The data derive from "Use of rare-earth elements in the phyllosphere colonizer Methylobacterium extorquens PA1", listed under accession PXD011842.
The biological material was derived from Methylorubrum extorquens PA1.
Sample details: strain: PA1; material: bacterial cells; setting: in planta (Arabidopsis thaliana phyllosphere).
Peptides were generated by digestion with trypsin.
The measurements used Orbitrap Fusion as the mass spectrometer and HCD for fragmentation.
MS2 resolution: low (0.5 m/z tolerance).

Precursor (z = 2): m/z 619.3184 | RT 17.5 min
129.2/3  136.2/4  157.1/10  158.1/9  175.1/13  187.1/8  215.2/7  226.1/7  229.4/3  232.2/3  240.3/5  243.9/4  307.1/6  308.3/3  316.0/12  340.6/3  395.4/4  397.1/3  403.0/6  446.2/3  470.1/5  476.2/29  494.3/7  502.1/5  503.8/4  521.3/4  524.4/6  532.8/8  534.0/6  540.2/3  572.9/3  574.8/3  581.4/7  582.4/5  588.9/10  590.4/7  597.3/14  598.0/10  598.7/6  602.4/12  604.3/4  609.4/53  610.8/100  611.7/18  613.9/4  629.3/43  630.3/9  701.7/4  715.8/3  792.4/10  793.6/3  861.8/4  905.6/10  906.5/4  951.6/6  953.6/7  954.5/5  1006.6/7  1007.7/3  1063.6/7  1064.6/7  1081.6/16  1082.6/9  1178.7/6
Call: RQTQDYITGR, high, 99%
PTMs: none
Formula: C51H84N18O18
Calculated mass: 1236.6211 Da
Precursor mass error: +0.9 ppm
Matched intensity: 53%
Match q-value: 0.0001
Precursor neutral mass: 1236.622 Da
Order taken from the database: T3-D5
Fragment assignments: 610.8 precursor-H2O(2+), 609.4 y5, 629.3 b5, 1081.6 y9, 175.1 y1, 792.4 b6, 157.1 y1-H2O, 905.6 b7, 1082.6 y9+i, 630.3 b5+i, 215.2 y2-NH3, 1064.6 y9-NH3, 1006.6 b8, 953.6 y8, 906.5 b7+i, 136.2 imm(Y), 232.2 y2, 129.2 a1, 446.2 y4, 1007.7 b8+i, 793.6 b6+i